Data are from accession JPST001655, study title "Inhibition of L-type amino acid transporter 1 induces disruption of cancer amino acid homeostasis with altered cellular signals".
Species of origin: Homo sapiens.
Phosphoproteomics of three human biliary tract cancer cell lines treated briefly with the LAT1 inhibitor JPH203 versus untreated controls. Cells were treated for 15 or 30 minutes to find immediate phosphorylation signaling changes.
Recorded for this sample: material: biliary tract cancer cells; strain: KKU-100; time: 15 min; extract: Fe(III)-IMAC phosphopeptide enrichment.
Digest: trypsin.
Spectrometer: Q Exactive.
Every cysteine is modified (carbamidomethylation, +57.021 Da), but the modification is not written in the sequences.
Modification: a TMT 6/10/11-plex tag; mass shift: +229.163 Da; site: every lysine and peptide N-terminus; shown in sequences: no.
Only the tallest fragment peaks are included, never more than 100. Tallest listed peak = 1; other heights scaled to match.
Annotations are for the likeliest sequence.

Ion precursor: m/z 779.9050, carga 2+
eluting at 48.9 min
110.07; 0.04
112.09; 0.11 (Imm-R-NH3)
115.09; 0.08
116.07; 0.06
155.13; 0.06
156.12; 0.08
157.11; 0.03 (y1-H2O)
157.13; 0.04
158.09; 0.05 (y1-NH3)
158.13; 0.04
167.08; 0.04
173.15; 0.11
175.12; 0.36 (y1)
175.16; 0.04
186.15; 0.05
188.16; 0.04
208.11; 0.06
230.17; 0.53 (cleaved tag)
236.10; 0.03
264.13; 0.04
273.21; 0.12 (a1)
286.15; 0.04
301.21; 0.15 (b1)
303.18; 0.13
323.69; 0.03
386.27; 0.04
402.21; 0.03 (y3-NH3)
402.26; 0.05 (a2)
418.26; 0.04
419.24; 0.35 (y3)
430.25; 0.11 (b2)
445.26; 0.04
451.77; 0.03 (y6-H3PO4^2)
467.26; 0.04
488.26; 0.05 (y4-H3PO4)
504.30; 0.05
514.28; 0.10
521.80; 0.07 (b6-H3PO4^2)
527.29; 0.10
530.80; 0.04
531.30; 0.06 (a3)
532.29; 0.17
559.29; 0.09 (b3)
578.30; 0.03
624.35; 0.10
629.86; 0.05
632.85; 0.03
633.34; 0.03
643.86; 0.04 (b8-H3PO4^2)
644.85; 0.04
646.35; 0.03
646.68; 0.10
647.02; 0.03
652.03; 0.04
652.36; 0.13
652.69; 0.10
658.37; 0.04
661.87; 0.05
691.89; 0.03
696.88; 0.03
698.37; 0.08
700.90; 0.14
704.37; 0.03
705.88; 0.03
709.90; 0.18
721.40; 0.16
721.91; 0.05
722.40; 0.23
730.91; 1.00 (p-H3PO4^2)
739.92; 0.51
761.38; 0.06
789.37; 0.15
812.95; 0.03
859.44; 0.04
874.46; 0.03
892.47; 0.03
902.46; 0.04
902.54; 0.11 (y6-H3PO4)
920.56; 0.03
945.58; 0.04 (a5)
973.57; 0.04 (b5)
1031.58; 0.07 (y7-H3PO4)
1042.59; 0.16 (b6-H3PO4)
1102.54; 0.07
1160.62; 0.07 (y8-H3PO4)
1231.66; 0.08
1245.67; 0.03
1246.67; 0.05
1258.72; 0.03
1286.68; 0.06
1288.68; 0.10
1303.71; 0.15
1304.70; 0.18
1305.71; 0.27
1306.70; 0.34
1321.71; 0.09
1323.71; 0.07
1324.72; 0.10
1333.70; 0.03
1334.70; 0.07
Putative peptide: AEEGKS(ph)PFR
Assignment confidence: 99%
Chemical formula: C60[13C]8H110N15[15N]2O22P
Monoisotopic mass: 1557.7958 Da
Precursor error: -0.2 ppm
Share of listed intensity explained: 38%
Bond coverage: 6 of 8
From protein: Zinc finger protein 609 (ZNF609, O15014)
Residues: 753-761
Neutral mass: 1557.795 Da
Order not shown by the fragments: G4-K5, P7-F8